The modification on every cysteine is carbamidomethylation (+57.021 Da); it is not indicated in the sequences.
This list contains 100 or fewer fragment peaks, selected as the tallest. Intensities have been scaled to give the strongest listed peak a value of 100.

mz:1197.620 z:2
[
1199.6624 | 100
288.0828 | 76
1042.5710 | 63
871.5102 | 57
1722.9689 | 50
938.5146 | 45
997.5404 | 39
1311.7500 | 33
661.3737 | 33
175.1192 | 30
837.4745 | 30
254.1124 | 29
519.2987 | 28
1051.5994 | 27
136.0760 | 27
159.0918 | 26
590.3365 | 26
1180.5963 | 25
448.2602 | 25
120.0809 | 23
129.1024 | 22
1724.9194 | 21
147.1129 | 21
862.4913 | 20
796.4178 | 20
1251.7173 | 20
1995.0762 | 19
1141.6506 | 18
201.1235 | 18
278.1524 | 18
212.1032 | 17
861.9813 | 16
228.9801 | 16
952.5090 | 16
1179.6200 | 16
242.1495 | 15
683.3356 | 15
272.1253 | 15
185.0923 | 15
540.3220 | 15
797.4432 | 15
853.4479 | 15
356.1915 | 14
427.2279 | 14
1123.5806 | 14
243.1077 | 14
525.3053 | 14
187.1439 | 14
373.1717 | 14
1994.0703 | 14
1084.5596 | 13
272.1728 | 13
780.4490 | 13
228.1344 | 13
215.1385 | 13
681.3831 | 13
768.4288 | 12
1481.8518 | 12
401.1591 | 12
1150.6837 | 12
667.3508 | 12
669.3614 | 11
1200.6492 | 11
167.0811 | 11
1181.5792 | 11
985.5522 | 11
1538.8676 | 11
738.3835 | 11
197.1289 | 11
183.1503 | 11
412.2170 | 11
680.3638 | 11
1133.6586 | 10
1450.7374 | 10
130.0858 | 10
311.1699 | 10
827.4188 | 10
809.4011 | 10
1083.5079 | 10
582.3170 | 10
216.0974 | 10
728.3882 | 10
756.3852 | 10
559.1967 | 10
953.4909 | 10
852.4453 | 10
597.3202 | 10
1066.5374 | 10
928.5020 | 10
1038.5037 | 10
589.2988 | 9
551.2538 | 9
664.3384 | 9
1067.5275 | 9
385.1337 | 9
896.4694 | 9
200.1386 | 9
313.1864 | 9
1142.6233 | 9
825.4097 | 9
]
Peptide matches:
#1 DGDIPSSPSGGLLGVGNPIAAAGLMK, 0.99
Chemical formula: C103H172N28O35S
Explained intensity: 41%
Cleavages seen: 16 of 25
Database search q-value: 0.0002
Measured neutral mass: 2393.225 Da
Labelled peaks:
  288.08 b3
  1042.57 y11
  871.51 y9
  1722.97 y19
  997.54 y22 2+
  1311.75 y14
  661.37 y7
  254.11 PSS-H2O internal
  519.30 y5
  590.34 y6
  448.26 y4
  129.10 y1-H2O
  147.11 y1
  1995.08 y22 M+1
  1141.65 y12
  278.15 y2
  861.98 y19 2+
  242.15 AGL internal
  272.13 PSS internal
  525.31 PSGGLL internal
  373.17 a4
  1994.07 y22
  228.13 GGL internal
  1481.85 y16
  401.16 b4
  985.55 y10
  1538.87 y17
  412.22 PSGGL internal
  130.09 y1-NH3
  1083.51 b12
  313.19 AAGL internal

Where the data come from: Protease: trypsin. How were the spectra acquired? On Orbitrap Exploris 480, using HCD.